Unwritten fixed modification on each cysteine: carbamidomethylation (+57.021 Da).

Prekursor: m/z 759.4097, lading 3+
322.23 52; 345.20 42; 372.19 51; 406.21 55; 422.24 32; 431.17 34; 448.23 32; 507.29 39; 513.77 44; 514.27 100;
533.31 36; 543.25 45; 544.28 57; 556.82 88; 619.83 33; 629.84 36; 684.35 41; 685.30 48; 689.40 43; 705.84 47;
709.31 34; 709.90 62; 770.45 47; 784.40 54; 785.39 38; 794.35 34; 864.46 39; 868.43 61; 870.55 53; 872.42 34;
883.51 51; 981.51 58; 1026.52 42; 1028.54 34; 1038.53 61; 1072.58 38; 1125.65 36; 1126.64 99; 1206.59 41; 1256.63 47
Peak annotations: y(3) = 406.21; y(7) = 868.43; y(8) = 981.51; y(9) = 1038.53; b(4) = 543.25; b(6) = 784.40; b(8) = 1026.52; b(8)++ = 513.77; b(10)++ = 619.83
Call: YHEIQLLEIVGLALDYCVK - high, 90%
Chemical formula: C105H166N24O30S
Error: +6.6 ppm
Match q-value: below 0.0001

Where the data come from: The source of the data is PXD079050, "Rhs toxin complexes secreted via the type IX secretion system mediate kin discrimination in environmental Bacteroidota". Species of origin: Chryseobacterium nematophagum. Conditions of this sample: material: culture supernatant (secreted proteins); time: overnight culture; extract: TCA precipitation. For digestion, trypsin was used. MS/MS acquired on timsTOF HT.